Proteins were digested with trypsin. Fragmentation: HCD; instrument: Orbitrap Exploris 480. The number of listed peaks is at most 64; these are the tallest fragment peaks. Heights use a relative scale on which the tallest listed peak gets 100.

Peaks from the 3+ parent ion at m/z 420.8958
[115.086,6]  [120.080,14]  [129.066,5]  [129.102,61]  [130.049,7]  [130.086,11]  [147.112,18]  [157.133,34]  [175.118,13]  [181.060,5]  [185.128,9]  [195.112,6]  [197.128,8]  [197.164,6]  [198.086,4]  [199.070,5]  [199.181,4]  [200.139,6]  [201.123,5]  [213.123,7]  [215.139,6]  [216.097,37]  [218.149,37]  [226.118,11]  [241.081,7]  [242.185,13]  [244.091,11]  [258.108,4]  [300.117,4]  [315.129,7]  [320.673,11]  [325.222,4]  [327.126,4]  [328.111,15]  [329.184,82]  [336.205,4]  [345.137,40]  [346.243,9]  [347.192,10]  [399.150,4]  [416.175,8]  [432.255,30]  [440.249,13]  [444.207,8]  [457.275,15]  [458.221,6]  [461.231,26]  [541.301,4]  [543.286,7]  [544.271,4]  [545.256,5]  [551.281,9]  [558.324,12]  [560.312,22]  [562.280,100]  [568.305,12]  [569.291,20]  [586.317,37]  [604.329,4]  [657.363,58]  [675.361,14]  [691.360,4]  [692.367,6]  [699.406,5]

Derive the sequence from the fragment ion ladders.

Precursor record: m/z 420.8958 | charge 3+ | neutral mass 1259.666 Da.

We read the y series from the C-terminus, starting from water plus a proton (19.018):
y1 147.112: +128.094 = K
y2 218.149: +71.037 = A
y3 347.192: +129.043 = E
y4 461.231: +114.039 = N
y5 562.280: +101.049 = T
y6 675.361: +113.081 = L/I
MH+ exceeds the last y ion by 585.31, corresponding to a stretch that the mass alone does not identify

The b ions, taken from the N-terminus, build up from a proton (1.007):
b2 242.185: +241.178 = possibly K + L/I (order not shown)
b4 457.275: +215.090 = possibly N + T, or Q + S (order not shown)
b5 586.317: +129.042 = E
b6 699.406: +113.089 = L/I

Putting the steps together: (241.178 Da)(215.090 Da)ELTNEAK. This is not a full sequence. L is written for L/I.

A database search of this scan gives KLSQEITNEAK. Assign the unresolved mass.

- KL: calculated 241.179, observed 241.178
- SQ: calculated 215.091, observed 215.090
The peptide's calculated mass is 1259.672 Da.

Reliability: confident
Fragment assignments:
- y_1 +K, 147.112
- y_2 +A, 218.149
- y_3 +E, 347.192
- y_4 +N, 461.231
- y_5 +T, 562.280
- y_6 +I, 675.361
- b_2 +KL, 242.185
- b_4 +SQ, 457.275
- b_5 +E, 586.317
- b_6 +I, 699.406
- y_1-H2O, 129.102
- y_1-NH3, 130.086
- y_2-H2O, 200.139
- y_2-NH3, 201.123
- y_3-H2O, 329.184
- y_4-NH3, 444.207
- y_5-H2O, 544.271
- y_5-NH3, 545.256
- y_8-NH3(2+), 458.221
- b_4-NH3, 440.249
- b_5-H2O, 568.305
- b_5-NH3, 569.291
- a_5, 558.324
- internal IT-H2O, 197.128
- internal SQ-H2O, 198.086
- internal IT, 215.139
- internal SQ, 216.097
- internal NE, 244.091
- internal QE, 258.108
- internal NEA, 315.129
- internal SQE-H2O, 327.126
- internal SQE, 345.137
- internal TNEA, 416.175